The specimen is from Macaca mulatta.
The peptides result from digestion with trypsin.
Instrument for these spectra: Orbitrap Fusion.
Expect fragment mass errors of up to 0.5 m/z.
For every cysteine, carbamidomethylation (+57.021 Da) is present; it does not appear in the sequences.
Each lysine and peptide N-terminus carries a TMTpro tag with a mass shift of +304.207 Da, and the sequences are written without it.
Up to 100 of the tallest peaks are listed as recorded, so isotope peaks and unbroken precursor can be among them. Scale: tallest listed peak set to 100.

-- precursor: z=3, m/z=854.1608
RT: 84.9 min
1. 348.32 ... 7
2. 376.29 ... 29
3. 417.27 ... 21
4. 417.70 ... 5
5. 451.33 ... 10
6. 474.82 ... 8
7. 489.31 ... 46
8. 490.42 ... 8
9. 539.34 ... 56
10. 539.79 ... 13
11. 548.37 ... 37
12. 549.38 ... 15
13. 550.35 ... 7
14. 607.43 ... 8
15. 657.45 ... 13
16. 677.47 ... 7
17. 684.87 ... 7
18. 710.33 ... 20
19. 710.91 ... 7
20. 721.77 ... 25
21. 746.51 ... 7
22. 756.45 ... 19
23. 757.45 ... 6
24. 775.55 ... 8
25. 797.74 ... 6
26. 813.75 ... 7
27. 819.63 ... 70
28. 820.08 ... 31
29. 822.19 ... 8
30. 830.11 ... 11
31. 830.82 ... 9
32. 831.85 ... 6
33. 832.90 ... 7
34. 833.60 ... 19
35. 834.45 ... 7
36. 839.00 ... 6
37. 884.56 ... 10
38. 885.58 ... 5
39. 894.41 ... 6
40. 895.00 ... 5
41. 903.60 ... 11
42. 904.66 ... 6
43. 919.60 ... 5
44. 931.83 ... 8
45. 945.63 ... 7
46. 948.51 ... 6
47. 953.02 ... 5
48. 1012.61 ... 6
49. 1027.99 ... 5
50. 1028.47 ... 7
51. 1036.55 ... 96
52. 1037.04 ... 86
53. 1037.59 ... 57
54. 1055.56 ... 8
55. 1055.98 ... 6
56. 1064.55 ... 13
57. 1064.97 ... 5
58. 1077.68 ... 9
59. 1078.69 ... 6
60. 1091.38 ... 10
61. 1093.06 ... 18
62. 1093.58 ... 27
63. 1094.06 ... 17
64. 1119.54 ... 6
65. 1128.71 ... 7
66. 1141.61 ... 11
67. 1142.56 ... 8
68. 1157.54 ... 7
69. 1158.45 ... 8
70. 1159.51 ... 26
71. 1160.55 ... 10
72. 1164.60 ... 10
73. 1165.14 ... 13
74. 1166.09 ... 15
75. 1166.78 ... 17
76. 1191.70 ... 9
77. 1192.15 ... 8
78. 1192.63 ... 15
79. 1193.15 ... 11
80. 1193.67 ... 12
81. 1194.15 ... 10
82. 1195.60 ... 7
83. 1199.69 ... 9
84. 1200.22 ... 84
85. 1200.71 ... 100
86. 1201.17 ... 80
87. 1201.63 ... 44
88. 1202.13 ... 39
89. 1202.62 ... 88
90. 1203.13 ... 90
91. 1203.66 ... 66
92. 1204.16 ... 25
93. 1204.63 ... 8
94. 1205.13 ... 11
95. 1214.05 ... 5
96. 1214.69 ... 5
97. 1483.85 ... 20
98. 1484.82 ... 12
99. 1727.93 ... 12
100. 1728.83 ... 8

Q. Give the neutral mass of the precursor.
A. From (m/z − 1.00728) × 3 we get 2559.461 Da.

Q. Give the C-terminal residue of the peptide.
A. It is lysine (K).

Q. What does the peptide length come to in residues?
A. It has 17 residues.

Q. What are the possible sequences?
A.
  ALPAVQQENLDEDLIRK, confident

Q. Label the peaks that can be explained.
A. [(348.32, "a1"), (376.29, "b1"), (417.27, "y4(2+)"), (451.33, "y1"), (474.82, "y5(2+)"), (489.31, "b2"), (490.42, "b2 13C"), (539.34, "y6(2+)"), (607.43, "y2"), (657.45, "b4"), (684.87, "b10(2+)"), (710.33, "y9(2+)"), (756.45, "b5"), (757.45, "b5 13C"), (830.11, "y11-H2O(2+)"), (833.60, "y4"), (834.45, "y4 13C"), (839.00, "y11(2+)"), (884.56, "b6"), (885.58, "b6 13C"), (948.51, "y5"), (1012.61, "b7"), (1036.55, "y15(2+)"), (1055.56, "b16(2+)"), (1077.68, "y6"), (1078.69, "y6 13C"), (1093.58, "y16(2+)"), (1141.61, "b8"), (1142.56, "b8 13C"), (1192.63, "y7"), (1483.85, "b11"), (1484.82, "b11 13C"), (1727.93, "b13"), (1728.83, "b13 13C")]